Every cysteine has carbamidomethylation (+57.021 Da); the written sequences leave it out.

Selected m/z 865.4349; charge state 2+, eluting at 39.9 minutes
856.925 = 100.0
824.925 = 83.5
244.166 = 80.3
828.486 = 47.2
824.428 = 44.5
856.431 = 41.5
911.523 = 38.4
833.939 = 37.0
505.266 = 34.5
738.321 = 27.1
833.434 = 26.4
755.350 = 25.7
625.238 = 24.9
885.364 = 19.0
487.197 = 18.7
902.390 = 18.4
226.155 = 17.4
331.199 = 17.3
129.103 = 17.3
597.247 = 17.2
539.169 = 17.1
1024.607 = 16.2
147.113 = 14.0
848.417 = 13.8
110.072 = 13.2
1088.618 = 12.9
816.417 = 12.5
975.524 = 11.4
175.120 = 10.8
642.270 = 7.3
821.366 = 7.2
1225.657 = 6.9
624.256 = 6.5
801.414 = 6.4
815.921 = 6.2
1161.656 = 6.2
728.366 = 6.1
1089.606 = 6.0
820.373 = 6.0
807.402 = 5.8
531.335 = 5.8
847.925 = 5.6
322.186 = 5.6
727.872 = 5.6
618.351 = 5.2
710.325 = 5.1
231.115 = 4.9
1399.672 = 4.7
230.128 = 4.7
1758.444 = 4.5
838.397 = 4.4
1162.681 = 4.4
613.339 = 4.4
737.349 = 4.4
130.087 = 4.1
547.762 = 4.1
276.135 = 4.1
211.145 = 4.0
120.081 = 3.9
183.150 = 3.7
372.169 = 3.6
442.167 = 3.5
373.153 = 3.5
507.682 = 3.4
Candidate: QFNDHLM[Oxidation]PLISSSPK
Certainty: almost certain
Not ruled out: none close
Modified residues: oxidation on M7 | Elemental formula: C76H120N20O24S | Mass error: +2.7 ppm | Source protein: Exocyst complex component 5 (EXOC5, O00471) | Location: 499-513 | Protein's organism: Homo sapiens | Stretches of unproven order: N3-D4, P8-L9
Fragment ions:
ion	m/z
y1	147.11
y2	244.17
y3	331.20
y5	505.27
y6	618.35
y8	828.49
y9	975.52
y10	1088.62
y11	1225.66
y11++	613.34
y13++	727.87
y14++	801.41
b2	276.14
b5	642.27
b6	755.35
b7	902.39
b12	1399.67
y1-H2O	129.10
y1-NH3	130.09
y2-H2O	226.16
y9-CH4SO	911.52
y10-CH4SO	1024.61
b3-H2O	372.17
b3-NH3	373.15
b4-H2O	487.20
b5-H2O	624.26
b5-NH3	625.24
b6-H2O	737.35
b6-NH3	738.32
b7-NH3	885.36
b9-H2O++	547.76
p-CH4SO++	833.43
p-H2O++	856.43
p-NH3++	856.93
int(PL-CO)	183.15
int(PL)	211.15
imm. H	110.07
imm. F	120.08
p-CH4SO++ iso1	833.94

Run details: Sampled organism(s): Homo sapiens. Digestion was done with trypsin. Ions fragmented via HCD.